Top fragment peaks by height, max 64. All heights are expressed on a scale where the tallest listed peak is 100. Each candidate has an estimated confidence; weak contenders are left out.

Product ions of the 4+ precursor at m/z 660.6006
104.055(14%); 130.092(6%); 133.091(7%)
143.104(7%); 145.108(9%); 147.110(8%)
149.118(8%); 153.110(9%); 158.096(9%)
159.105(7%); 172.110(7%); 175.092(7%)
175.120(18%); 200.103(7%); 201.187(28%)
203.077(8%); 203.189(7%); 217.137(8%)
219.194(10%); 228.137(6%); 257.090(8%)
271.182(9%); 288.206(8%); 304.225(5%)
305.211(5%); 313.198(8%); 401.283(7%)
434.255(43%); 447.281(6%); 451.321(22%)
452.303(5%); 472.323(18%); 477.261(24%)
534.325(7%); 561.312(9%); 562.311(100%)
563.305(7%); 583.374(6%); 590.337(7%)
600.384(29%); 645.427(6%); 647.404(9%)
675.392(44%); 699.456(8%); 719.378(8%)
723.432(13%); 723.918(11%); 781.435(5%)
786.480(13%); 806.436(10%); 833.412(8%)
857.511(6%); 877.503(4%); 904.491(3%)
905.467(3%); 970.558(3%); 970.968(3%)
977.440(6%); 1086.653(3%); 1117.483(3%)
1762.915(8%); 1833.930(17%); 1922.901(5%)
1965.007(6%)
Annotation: y(1) = 175.120, y(2) = 288.206, y(3) = 401.283, y(4) = 472.323, y(5) = 600.384, y(6) = 699.456, y(7) = 786.480, y(8) = 857.511, y(16) = 1762.915, y(17) = 1833.930, y(18) = 1965.007, b(1) = 434.255, b(2) = 562.311, b(3) = 675.392, b(4) = 806.436, b(15)^2 = 970.968, y(2)-NH3 = 271.182, b(15)-H2O = 1922.901, a(2) = 534.325, a(3) = 647.404, int(QA-CO) = 172.110, int(QA) = 200.103, M immonium = 104.055, intact tag = 305.211
Rank 1: (itraq8)-EQLMASDDFGRDLASVQALLR 0.99
Calculated monoisotopic mass: 2638.3692 Da; Share of listed intensity explained: 56%; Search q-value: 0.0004; Protein match: Spectrin alpha chain, non-erythrocytic 1 (SPTAN1, Q13813); Precursor neutral mass: 2638.373 Da; Residues the ladder does not order: S6-L13

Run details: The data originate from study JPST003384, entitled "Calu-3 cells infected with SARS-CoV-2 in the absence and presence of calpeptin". The sample derives from Homo sapiens. Conditions of this sample: strain: Calu-3; material: cells. Enzyme used for proteolysis: trypsin. The peptides were measured on TripleTOF 5600.